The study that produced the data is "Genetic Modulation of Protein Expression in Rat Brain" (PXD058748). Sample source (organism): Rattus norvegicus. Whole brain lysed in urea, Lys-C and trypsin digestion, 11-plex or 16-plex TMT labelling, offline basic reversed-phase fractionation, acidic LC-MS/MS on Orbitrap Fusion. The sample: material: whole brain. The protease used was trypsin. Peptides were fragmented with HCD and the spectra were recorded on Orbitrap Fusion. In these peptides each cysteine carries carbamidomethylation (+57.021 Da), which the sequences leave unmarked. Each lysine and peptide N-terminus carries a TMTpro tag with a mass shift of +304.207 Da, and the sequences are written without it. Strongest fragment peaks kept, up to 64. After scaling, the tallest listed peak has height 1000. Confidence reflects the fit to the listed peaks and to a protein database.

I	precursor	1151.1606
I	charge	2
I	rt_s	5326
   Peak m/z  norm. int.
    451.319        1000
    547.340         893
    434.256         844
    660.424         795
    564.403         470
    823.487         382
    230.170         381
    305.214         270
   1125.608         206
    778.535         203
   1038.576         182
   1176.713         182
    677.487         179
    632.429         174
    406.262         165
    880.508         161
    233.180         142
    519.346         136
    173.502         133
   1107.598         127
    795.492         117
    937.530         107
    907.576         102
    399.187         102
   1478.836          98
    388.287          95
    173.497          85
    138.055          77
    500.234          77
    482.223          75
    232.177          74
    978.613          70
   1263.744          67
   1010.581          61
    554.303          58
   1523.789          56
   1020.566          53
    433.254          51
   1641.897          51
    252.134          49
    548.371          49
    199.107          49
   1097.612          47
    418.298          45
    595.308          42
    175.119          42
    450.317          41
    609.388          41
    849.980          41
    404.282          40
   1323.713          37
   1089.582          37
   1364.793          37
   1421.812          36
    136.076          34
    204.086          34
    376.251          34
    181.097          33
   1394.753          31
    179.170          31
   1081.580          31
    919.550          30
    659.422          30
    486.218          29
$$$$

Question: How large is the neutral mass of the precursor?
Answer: Computed: 2300.307 Da. Method: (m/z − 1.00728) × 2.

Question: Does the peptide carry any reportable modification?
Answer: No, there is none to report.

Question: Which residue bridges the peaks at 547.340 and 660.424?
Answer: Subtraction gives 113.084, which matches the residue mass of leucine or isoleucine (L/I) (113.084).

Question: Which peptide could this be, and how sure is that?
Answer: ELLYGGTSPTAETILK [very strong]

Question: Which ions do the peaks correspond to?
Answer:
* 451.32 = y1
* 564.40 = y2
* 677.49 = y3
* 778.54 = y4
* 907.58 = y5
* 978.61 = y6
* 1176.71 = y8
* 1263.74 = y9
* 1364.79 = y10
* 1421.81 = y11
* 1478.84 = y12
* 1641.90 = y13
* 434.26 = b1
* 547.34 = b2
* 660.42 = b3
* 823.49 = b4
* 880.51 = b5
* 937.53 = b6
* 1038.58 = b7
* 1125.61 = b8
* 1323.71 = b10
* 1394.75 = b11
* 1523.79 = b12
* 1020.57 = b7-H2O
* 1107.60 = b8-H2O
* 406.26 = a1
* 519.35 = a2
* 632.43 = a3
* 795.49 = a4
* 1010.58 = a7
* 1097.61 = a8
* 181.10 = internal PT-H2O
* 199.11 = internal PT
* 399.19 = internal PTAE
* 500.23 = internal PTAET
* 136.08 = imm. Y
* 305.21 = whole tag

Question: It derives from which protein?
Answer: Double-stranded RNA-binding protein Staufen homolog 1 (Stau1, Q66HP4), residues 435 to 450.

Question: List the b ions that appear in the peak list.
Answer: b1, b2, b3, b4, b5, b6, b7, b8, b10, b11 and b12.